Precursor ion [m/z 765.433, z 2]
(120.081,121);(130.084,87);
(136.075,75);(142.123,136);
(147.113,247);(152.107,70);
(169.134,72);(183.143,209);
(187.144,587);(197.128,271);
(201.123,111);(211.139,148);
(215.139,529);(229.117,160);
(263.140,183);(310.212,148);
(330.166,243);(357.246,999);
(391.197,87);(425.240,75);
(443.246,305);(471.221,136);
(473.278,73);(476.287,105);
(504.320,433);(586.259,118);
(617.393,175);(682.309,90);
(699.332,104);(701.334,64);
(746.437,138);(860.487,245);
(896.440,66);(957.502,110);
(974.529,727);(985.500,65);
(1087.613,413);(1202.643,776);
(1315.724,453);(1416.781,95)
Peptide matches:
1) LTLDINNELFPIK (near certain, 99%)
PTMs: none
Intensity explained: 83%
Backbone bonds with an ion: 11 of 12
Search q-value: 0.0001
Neutral mass: 1528.851 Da
Explained peaks:
147.113 y1
357.246 y3
504.320 y4
617.393 y5
746.437 y6
860.487 y7
974.529 y8
1087.613 y9
1202.643 y10
1315.724 y11
1416.781 y12
215.139 b2
443.246 b4
130.084 y1-NH3
957.502 y8-NH3
197.128 b2-H2O
310.212 b3-H2O
425.240 b4-H2O
896.440 b8-NH3
187.144 a2
201.123 int(LD-CO)
229.117 int(LD)
330.166 int(TLD)
471.221 int(INNE)
120.081 imm. F

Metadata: Cleavage enzyme: trypsin.